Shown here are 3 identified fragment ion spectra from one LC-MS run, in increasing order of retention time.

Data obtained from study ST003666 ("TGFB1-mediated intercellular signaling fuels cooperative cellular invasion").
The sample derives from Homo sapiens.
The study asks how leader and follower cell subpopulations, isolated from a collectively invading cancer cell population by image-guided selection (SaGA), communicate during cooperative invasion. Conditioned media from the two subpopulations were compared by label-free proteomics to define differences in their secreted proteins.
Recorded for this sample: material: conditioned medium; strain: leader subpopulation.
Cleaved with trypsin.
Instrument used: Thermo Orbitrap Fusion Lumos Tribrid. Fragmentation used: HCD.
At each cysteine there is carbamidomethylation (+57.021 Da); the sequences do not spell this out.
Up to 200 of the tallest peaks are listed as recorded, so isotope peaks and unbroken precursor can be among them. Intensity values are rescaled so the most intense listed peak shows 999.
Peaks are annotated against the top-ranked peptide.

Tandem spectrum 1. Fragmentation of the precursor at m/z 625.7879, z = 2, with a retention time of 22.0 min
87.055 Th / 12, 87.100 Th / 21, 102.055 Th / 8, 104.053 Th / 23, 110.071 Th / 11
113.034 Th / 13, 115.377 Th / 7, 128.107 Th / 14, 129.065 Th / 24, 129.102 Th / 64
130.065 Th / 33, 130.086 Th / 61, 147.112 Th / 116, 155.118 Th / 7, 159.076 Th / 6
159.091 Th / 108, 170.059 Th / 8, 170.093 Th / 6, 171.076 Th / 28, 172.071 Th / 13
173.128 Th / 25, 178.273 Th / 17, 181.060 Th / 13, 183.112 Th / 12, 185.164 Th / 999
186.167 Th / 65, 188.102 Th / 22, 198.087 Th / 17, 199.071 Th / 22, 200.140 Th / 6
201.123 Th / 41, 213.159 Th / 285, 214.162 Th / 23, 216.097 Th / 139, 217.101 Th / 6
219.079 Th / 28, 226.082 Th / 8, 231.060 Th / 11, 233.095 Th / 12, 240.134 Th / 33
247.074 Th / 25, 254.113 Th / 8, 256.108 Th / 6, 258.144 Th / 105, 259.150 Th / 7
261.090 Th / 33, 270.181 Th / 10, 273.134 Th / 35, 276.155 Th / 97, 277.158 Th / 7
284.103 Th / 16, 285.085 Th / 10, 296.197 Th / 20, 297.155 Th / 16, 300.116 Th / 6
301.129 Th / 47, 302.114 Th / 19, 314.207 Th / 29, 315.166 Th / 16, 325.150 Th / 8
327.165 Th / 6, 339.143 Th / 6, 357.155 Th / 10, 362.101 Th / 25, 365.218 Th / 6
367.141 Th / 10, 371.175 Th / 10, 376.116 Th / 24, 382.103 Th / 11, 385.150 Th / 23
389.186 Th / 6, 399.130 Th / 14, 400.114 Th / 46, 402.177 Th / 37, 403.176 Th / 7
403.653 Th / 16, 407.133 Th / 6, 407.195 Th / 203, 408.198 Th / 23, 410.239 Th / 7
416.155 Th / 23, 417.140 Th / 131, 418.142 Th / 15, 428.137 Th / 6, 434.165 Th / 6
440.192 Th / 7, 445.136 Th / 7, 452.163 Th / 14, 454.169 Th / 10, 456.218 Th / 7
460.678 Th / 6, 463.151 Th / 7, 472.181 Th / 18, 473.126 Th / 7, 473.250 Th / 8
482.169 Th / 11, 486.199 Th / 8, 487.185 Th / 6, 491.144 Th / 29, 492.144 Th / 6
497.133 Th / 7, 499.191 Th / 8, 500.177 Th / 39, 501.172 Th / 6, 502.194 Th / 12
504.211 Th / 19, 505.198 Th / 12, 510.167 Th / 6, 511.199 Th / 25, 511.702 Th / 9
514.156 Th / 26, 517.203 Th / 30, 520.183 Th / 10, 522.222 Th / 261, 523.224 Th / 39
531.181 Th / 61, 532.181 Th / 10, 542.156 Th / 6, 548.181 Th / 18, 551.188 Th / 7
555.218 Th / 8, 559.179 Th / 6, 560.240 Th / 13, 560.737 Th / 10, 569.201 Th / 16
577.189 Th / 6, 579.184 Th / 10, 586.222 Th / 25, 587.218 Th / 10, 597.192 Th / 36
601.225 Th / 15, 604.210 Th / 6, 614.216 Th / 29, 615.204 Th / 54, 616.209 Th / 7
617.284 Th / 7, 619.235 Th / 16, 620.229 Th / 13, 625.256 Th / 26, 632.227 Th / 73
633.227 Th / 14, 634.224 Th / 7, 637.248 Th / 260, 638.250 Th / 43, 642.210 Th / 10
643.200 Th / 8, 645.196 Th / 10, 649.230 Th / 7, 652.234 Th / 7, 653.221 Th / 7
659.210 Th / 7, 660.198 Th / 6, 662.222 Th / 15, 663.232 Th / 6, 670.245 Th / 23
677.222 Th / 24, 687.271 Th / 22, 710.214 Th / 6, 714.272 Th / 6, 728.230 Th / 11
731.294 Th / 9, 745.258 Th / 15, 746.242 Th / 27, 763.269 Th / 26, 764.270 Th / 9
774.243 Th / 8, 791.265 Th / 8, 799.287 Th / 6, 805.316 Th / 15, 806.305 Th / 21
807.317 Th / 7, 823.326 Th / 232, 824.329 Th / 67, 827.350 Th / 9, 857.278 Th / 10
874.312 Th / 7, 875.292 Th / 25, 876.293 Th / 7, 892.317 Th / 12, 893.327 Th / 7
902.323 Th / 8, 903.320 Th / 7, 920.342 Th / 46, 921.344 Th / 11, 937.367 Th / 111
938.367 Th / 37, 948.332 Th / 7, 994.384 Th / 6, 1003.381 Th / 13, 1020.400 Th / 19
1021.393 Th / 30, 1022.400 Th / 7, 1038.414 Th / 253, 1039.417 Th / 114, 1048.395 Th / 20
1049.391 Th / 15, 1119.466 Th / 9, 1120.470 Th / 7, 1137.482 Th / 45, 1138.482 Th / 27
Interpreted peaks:
Imm-E: 102.06
Imm-M: 104.05
y1-H2O: 129.10
y1-NH3: 130.09
y1: 147.11
Imm-W: 159.09
y2-H2O: 258.14
y2-H2O iso1: 259.15
b3: 270.18
y2: 276.16
y2 iso1: 277.16
internal-LVT-H2O: 296.20
internal-LVT: 314.21
internal-DDM: 362.10
internal-DME: 376.12
y3-H2O: 389.19
y6-NH3 2+: 403.65
y3: 407.20
y3 iso1: 408.20
b5-H2O: 410.24
internal-WDD: 417.14
internal-WDD iso1: 418.14
internal-DDME: 491.14
internal-DDME iso1: 492.14
y4-H2O: 504.21
y4-NH3: 505.20
y4: 522.22
y4 iso1: 523.22
internal-WDDM: 548.18
y5-H2O: 619.24
y5: 637.25
y5 iso1: 638.25
y6-H2O: 805.32
y6-NH3: 806.31
y6: 823.33
y6 iso1: 824.33
Possible sequences:
1. GLVTGWDDMEK, 0.98

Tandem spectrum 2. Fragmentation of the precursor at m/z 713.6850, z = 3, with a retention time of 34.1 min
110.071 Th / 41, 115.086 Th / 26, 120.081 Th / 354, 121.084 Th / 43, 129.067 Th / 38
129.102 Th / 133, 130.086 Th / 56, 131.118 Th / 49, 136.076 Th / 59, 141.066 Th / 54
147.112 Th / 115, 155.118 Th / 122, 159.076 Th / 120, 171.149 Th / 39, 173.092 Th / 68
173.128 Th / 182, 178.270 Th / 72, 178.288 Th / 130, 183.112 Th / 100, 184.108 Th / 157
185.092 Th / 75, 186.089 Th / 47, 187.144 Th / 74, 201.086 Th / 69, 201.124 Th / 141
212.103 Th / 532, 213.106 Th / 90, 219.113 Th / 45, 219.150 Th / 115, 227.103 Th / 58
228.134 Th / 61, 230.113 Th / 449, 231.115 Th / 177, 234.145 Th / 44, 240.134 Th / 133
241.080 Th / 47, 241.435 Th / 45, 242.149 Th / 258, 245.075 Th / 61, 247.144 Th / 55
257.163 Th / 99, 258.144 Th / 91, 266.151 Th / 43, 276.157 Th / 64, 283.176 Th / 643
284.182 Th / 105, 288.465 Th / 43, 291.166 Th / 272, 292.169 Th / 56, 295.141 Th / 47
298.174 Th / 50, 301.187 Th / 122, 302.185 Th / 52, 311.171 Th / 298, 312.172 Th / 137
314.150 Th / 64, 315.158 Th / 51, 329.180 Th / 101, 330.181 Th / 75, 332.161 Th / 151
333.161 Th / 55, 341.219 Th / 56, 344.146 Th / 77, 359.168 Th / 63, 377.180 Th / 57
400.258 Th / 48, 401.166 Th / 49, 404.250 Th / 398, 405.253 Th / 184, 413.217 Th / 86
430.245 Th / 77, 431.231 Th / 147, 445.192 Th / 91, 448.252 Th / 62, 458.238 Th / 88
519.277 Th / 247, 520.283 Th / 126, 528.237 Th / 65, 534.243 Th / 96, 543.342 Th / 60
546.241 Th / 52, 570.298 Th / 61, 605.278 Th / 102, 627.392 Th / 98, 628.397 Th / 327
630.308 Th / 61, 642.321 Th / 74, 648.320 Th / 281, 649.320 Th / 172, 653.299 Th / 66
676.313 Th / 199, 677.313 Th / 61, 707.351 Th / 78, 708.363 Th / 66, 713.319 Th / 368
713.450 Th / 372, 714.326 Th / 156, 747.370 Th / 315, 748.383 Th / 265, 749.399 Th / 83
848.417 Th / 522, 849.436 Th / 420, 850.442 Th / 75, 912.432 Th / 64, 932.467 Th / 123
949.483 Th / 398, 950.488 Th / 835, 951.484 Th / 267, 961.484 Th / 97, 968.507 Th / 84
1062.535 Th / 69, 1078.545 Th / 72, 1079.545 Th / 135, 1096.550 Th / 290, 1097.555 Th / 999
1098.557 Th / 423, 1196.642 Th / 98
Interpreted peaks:
Imm-F: 120.08
Imm-F iso1: 121.08
y1-H2O: 129.10
y1-NH3: 130.09
y1: 147.11
b2: 242.15
y2-H2O: 258.14
y2: 276.16
b3: 341.22
y4: 534.24
y5: 605.28
y6: 676.31
y6 iso1: 677.31
y8: 848.42
b9-H2O: 912.43
y9: 961.48
y10: 1062.54
Possible sequences:
1. IQVQSSEASFTLTAAAEEEK, 0.90

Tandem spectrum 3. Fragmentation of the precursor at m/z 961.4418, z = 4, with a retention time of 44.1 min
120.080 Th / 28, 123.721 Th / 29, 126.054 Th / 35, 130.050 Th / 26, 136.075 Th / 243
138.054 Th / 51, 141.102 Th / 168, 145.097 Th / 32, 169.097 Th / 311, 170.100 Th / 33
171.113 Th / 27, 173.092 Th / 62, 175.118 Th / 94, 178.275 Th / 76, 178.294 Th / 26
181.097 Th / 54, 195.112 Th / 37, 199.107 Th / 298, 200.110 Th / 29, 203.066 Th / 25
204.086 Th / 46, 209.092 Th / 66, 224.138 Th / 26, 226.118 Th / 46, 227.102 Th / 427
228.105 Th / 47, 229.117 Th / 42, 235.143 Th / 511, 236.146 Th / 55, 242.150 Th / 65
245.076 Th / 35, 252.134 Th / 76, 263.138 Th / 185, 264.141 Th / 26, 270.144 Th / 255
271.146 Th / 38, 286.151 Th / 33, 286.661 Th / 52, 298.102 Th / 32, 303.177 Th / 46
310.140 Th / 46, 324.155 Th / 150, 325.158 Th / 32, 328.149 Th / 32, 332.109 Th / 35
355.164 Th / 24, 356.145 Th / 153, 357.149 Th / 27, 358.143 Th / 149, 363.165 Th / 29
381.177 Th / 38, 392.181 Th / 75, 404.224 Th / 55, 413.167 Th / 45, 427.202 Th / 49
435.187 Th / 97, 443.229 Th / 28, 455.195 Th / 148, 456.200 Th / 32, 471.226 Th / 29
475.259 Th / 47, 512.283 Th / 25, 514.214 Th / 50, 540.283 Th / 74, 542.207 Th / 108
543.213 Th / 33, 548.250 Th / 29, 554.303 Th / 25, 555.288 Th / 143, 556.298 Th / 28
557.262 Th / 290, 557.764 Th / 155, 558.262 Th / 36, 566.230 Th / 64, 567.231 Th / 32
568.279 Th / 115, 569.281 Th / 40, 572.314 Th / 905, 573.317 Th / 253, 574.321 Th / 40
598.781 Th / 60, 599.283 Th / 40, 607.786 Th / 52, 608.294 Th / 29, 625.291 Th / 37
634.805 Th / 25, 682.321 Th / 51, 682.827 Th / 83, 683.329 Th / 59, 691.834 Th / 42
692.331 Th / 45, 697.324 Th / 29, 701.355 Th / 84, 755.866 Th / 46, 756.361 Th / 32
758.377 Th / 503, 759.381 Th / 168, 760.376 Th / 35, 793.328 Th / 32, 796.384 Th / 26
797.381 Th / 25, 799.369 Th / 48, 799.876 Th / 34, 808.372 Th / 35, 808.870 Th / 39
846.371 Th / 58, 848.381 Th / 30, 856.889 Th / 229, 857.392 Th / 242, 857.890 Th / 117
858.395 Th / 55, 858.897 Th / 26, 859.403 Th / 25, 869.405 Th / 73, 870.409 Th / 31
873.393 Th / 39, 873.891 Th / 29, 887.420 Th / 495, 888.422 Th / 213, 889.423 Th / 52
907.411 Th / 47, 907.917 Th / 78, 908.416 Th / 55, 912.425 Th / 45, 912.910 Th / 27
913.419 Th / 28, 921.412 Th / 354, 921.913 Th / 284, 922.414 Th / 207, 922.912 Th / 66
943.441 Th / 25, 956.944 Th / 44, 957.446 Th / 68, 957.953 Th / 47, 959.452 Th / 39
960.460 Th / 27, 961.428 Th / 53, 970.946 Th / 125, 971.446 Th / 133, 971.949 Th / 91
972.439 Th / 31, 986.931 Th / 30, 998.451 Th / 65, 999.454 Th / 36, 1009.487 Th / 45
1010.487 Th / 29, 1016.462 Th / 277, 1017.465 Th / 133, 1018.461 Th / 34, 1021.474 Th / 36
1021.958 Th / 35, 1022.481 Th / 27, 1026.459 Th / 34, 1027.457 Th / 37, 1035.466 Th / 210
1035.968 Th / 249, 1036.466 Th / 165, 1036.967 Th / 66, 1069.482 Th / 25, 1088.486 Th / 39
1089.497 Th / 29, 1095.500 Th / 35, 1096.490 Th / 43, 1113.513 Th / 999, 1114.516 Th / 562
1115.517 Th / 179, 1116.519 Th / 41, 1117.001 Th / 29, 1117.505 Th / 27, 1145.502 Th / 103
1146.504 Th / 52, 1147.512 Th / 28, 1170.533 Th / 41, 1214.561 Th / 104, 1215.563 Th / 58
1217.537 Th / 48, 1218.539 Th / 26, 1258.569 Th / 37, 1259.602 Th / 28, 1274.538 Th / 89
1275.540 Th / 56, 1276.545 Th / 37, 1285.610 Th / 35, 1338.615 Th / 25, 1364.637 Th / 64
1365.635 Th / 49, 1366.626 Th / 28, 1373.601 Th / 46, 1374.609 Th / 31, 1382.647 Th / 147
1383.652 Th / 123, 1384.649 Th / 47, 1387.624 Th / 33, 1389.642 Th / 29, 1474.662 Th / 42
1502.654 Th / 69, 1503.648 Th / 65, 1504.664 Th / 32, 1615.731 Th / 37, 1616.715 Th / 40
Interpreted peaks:
Imm-F: 120.08
Imm-Y: 136.08
internal-PA-CO: 141.10
internal-AT-CO: 145.10
internal-PA: 169.10
internal-PA iso1: 170.10
internal-IG: 171.11
internal-AT: 173.09
y1: 175.12
internal-TP-H2O: 181.10
internal-PP: 195.11
internal-TP: 199.11
internal-TP iso1: 200.11
internal-SD: 203.07
internal-EP-H2O: 209.09
internal-EP: 227.10
internal-EP iso1: 228.11
internal-VE: 229.12
a2: 235.14
a2 iso1: 236.15
internal-DE: 245.08
internal-PAT-H2O: 252.13
b2: 263.14
b2 iso1: 264.14
internal-PAT: 270.14
internal-PAT iso1: 271.15
y2-NH3: 286.15
y5 2+: 286.66
y2: 303.18
internal-TPE-H2O: 310.14
internal-EPP: 324.16
internal-EPP iso1: 325.16
internal-TPE: 328.15
internal-SDE: 332.11
internal-PEE: 356.15
internal-PEE iso1: 357.15
internal-PEM: 358.14
internal-QFS: 363.17
b3: 392.18
y3: 404.22
internal-PEEG: 413.17
internal-PPEM: 455.20
internal-PPEM iso1: 456.20
b4-H2O: 471.23
y4: 475.26
internal-PEEGE: 542.21
internal-PEEGE iso1: 543.21
y10-H2O 2+: 548.25
y5-H2O: 554.30
y5-NH3: 555.29
y10 2+: 557.26
y10 2+ iso1: 557.76
y10 2+ iso2: 558.26
b5-H2O: 568.28
b5-H2O iso1: 569.28
y5: 572.31
y5 iso1: 573.32
y5 iso2: 574.32
y11-H2O 2+: 598.78
y11-H2O 2+ iso1: 599.28
y11 2+: 607.79
y13-H2O 2+: 682.83
y13-H2O 2+ iso1: 683.33
y13 2+: 691.83
y13 2+ iso1: 692.33
b6-H2O: 697.32
y6: 701.36
y7: 758.38
y7 iso1: 759.38
b7: 846.37
y8-H2O: 869.41
y8-H2O iso1: 870.41
y8: 887.42
y8 iso1: 888.42
y8 iso2: 889.42
precursor-H2O 4+: 956.94
b8: 959.45
b8 iso1: 960.46
y10-NH3: 1096.49
b19 2+: 1117.00
b19 2+ iso1: 1117.51
y11: 1214.56
y11 iso1: 1215.56
y12: 1285.61
y13-H2O: 1364.64
y13-H2O iso1: 1365.64
y13-H2O iso2: 1366.63
y13: 1382.65
y13 iso1: 1383.65
y13 iso2: 1384.65
Possible sequences:
1. YVEPPEMIGPMRPEQFSDEVEPATPEEGEPATQR, 0.99